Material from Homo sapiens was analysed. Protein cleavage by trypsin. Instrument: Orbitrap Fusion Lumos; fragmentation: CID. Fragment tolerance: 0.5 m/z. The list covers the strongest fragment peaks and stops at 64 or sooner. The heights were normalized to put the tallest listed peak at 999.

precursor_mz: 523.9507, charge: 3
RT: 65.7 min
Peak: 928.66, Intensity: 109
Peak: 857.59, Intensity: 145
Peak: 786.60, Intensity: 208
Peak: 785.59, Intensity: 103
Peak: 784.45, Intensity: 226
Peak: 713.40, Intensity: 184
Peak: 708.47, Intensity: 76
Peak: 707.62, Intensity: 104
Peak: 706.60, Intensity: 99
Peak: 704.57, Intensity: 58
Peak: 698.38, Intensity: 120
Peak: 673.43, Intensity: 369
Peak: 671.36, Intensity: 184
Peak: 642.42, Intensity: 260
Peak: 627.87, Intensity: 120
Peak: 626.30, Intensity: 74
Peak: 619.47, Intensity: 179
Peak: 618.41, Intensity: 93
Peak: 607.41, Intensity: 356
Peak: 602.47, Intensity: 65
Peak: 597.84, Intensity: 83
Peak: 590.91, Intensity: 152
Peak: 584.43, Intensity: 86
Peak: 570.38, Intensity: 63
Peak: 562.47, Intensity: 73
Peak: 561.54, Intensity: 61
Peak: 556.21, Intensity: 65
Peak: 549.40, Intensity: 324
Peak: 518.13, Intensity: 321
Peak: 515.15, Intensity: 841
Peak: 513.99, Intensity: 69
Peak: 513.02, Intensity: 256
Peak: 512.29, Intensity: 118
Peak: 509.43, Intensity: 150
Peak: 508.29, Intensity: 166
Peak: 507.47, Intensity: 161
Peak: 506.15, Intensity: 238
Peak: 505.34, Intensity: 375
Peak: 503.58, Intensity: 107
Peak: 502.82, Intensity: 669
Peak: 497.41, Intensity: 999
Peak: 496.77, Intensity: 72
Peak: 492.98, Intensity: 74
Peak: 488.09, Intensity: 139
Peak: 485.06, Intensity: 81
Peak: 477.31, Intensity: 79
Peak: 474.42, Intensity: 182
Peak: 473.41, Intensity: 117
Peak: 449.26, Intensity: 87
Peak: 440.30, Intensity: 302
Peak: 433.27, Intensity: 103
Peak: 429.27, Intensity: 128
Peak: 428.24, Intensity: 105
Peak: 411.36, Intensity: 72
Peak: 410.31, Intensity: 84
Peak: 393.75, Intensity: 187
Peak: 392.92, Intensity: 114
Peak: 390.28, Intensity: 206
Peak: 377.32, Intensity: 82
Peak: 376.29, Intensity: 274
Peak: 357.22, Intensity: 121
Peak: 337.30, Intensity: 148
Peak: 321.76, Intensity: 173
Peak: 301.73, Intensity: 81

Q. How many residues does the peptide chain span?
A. Residue count: 13.

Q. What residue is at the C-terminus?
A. Arginine, written R.

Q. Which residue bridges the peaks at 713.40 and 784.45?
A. The gap amounts to 71.05; the matching residue is alanine (A) at residue mass 71.04.

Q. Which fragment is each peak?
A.
y(6)^2: 321.76
y(7)^2: 357.22
y(4): 390.28
y(8)^2: 392.92
b(6)^2: 429.27
y(9)^2: 449.26
b(2): 474.42
y(10)^2: 485.06
y(5): 505.34
precursor-H2O^3: 518.13
b(3)-H2O: 584.43
b(9)^2: 590.91
b(3): 602.47
b(10)^2: 626.30
y(6): 642.42
b(4): 673.43
b(12)^2: 698.38
y(7): 713.40
y(8): 784.45
y(8) M+1: 785.59
b(5): 786.60
b(6): 857.59
b(7): 928.66

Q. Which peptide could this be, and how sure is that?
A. (tmt)-MLQALAAHDAGSR
Probability: 99%

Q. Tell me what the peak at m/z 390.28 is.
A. The signal at m/z 390.28 is annotated y(4): the last 4 residues (AGSR), charge 1+.

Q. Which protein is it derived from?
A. Cullin-9 (CUL9, Q8IWT3), residues 189 to 201.

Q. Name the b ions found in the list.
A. b2, b3, b4, b5, b6, b7, b9, b10 and b12.